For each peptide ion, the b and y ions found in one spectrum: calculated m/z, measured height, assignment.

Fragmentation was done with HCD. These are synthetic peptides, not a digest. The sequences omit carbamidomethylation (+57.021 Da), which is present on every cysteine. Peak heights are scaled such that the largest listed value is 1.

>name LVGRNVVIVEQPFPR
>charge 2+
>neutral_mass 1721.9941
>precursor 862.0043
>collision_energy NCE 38
#Ion m/z	intensity	label
175.119	0.338	y1
213.160	0.296	b2
272.172	0.437	y2
369.735	0.070	b7++
419.240	0.070	y3
426.282	0.605	b4
475.811	0.099	b9++
516.293	0.437	y4
540.325	0.127	b5
639.394	0.155	b6
644.352	0.887	y5
727.417	0.056	y12++
738.462	0.394	b7
755.928	0.155	y13++
773.394	0.282	y6
805.462	0.099	y14++
851.546	0.521	b8
872.462	0.549	y7
950.615	0.366	b9
985.547	0.817	y8
1079.657	1.000	b10
1084.615	0.901	y9
1183.683	0.324	y10
1207.716	0.591	b11
1297.726	0.690	y11
1451.837	0.183	b13

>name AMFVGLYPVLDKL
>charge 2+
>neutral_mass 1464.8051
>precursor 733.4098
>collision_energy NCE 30
#Ion m/z	intensity	label
203.085	0.570	b2
260.197	0.090	y2
350.153	0.680	b3
375.224	0.130	y3
449.222	0.100	b4
488.308	0.190	y4
506.243	0.050	b5
619.327	0.080	b6
684.429	0.660	y6
847.492	0.440	y7
960.576	0.060	y8
1017.598	1.000	y9
1116.666	0.330	y10
1263.735	0.130	y11

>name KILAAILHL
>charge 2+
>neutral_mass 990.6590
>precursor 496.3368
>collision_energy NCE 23
#Ion m/z	intensity	label
132.102	0.010	y1
242.186	0.200	b2
269.161	0.270	y2
355.270	0.090	b3
382.245	0.120	y3
426.307	0.060	b4
430.789	0.630	b8++
495.329	0.090	y4
497.345	0.060	b5
566.366	0.160	y5
610.429	0.080	b6
637.403	0.300	y6
723.513	0.270	b7
750.487	1.000	y7
860.572	0.020	b8
863.571	0.460	y8

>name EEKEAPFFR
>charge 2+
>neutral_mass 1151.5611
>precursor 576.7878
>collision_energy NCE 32
#Ion m/z	intensity	label
175.119	0.160	y1
259.092	0.040	b2
283.658	0.020	y4++
322.187	0.050	y2
387.187	0.030	b3
447.745	0.310	y7++
469.256	0.060	y3
512.267	0.040	y8++
516.230	0.070	b4
566.309	1.000	y4
587.267	0.040	b5
637.346	0.890	y5
766.388	0.800	y6
894.483	0.180	y7
1023.526	0.010	y8

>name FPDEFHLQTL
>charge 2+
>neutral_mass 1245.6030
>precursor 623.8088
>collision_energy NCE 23
#Ion m/z	intensity	label
132.102	0.050	y1
233.150	0.420	y2
245.128	0.120	b2
360.155	0.050	b3
361.208	0.110	y3
387.166	0.020	b6++
443.708	0.030	b7++
474.292	0.040	y4
489.198	0.070	b4
507.738	0.650	b8++
550.275	1.000	y9++
558.261	0.760	b9++
611.351	0.070	y5
636.266	0.040	b5
758.420	0.080	y6
773.325	0.160	b6
886.409	0.270	b7
1002.489	0.320	y8
1014.468	0.390	b8
1099.542	0.160	y9
1115.516	0.030	b9

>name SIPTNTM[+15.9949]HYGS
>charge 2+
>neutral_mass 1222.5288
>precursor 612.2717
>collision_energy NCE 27
#Ion m/z	intensity	label
201.123	0.050	b2
326.135	0.010	y3
463.194	0.020	y4
512.214	1.000	y9++
711.277	0.020	y6
825.320	0.050	y7
926.367	0.040	y8
1023.420	0.180	y9

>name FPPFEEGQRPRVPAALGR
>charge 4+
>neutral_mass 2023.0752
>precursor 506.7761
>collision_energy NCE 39
#Ion m/z	intensity	label
175.119	0.090	y1
245.128	0.080	b2
416.262	0.020	y4
426.590	0.080	y12+++
468.791	0.070	y9++
469.604	0.070	y13+++
487.299	0.010	y5
512.618	0.060	y14+++
561.641	0.220	y15+++
584.352	0.090	y6
593.992	1.000	y16+++
626.343	0.050	y17+++
639.381	0.040	y12++
683.420	0.030	y7
703.902	0.030	y13++
768.424	0.040	y14++
841.958	0.060	y15++